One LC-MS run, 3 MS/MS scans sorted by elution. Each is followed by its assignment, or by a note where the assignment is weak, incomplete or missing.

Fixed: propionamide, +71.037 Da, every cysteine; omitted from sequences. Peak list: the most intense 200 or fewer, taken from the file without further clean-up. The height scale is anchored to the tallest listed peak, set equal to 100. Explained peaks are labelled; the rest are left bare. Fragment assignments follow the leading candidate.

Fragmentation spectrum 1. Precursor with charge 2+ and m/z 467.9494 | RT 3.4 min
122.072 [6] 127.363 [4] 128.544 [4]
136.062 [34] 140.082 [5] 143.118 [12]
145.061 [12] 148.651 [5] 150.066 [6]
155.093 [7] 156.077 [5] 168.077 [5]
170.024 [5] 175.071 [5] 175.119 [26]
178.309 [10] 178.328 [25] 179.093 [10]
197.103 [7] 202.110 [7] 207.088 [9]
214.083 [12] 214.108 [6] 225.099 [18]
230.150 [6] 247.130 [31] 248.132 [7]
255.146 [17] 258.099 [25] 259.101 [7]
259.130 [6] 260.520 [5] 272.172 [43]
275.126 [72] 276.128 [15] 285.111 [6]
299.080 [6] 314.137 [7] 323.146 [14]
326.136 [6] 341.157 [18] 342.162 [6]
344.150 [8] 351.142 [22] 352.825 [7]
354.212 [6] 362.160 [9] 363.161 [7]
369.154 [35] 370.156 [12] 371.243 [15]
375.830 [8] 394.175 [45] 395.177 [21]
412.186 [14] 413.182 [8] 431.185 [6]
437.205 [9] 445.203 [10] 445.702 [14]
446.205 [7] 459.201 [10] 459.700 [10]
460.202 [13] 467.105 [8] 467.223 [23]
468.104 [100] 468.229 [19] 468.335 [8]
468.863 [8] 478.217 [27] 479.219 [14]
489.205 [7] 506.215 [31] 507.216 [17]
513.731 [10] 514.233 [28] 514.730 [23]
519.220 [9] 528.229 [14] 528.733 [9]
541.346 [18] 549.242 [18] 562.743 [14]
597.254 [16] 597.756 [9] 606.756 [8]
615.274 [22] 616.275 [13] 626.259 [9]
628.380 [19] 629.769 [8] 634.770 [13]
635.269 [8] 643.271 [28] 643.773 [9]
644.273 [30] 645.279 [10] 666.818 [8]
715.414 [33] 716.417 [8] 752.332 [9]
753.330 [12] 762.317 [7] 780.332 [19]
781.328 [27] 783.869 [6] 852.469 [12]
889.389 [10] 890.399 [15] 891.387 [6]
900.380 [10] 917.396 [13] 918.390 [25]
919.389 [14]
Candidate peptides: no peptide assigned

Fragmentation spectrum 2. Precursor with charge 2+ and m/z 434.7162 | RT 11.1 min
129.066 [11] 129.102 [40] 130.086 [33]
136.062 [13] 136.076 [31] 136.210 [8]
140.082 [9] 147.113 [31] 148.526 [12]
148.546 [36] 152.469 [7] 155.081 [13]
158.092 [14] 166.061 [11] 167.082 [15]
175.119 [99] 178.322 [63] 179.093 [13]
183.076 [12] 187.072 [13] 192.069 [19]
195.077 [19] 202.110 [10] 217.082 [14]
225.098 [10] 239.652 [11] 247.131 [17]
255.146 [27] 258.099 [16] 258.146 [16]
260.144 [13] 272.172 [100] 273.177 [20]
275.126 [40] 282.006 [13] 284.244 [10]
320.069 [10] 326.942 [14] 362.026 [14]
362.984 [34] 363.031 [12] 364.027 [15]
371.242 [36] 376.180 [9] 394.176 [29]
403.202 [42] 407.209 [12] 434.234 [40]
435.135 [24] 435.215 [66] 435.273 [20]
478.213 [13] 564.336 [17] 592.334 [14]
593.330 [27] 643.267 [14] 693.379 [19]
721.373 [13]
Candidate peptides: no confident match

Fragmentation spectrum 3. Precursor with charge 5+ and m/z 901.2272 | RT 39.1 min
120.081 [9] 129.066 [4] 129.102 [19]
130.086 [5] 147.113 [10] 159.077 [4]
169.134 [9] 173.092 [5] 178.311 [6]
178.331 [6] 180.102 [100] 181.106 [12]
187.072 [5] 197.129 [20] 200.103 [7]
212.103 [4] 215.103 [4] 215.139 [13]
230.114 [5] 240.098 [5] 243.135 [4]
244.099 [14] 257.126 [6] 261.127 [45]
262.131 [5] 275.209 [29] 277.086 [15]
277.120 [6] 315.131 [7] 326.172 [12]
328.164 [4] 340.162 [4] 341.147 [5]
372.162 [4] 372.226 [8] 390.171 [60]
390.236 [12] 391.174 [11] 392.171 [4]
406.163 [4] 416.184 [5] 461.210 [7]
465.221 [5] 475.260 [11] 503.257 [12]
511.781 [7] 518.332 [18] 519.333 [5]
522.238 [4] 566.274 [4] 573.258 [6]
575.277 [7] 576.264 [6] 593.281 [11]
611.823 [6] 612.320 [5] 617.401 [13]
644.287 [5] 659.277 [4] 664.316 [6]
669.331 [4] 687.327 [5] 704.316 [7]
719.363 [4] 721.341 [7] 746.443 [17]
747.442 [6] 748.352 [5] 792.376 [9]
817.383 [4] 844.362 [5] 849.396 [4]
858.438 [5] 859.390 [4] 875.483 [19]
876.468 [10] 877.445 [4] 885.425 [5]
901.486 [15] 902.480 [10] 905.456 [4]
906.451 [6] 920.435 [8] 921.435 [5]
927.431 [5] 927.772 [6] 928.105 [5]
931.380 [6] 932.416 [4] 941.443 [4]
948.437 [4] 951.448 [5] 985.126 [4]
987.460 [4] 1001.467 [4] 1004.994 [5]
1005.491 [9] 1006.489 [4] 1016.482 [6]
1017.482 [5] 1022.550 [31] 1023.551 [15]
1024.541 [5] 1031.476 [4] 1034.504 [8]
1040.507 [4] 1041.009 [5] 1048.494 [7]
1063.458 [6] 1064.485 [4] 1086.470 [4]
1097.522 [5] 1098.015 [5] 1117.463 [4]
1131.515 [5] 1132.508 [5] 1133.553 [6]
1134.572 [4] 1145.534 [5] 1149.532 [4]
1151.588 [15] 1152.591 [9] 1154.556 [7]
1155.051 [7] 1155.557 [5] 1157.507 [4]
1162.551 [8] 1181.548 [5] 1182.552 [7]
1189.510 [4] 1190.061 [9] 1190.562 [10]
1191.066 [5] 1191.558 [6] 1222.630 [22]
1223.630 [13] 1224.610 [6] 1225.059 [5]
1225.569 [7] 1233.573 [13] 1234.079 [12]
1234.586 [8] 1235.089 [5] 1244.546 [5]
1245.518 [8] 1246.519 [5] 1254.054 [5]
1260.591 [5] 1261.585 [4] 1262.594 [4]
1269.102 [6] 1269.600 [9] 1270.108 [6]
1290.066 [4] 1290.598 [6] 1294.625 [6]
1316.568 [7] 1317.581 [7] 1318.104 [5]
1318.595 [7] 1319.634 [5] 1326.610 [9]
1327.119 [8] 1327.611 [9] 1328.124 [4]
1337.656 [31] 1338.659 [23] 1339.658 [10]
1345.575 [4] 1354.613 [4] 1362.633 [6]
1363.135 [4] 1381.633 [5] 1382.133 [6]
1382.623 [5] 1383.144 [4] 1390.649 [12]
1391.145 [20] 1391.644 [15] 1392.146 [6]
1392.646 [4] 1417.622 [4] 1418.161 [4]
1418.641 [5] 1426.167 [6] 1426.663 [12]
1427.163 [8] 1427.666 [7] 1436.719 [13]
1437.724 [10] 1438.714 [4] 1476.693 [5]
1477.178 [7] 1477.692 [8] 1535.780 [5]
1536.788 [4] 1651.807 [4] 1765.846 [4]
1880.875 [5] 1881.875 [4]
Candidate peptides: no reliable match

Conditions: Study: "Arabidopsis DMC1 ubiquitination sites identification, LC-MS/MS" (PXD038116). In vitro ubiquitinated recombinant DMC1 reduced with DTT, alkylated with acrylamide, FASP trypsin digestion; nanoLC (EASY-nLC 1200, C18) on Orbitrap Fusion Lumos, data-dependent HCD MS/MS. Sample conditions: organism: Arabidopsis thaliana; material: recombinant DMC1 protein purified from Escherichia coli; treatment: in vitro ubiquitination assay. Proteins were proteolysed with trypsin. Which instrument? Orbitrap Fusion Lumos.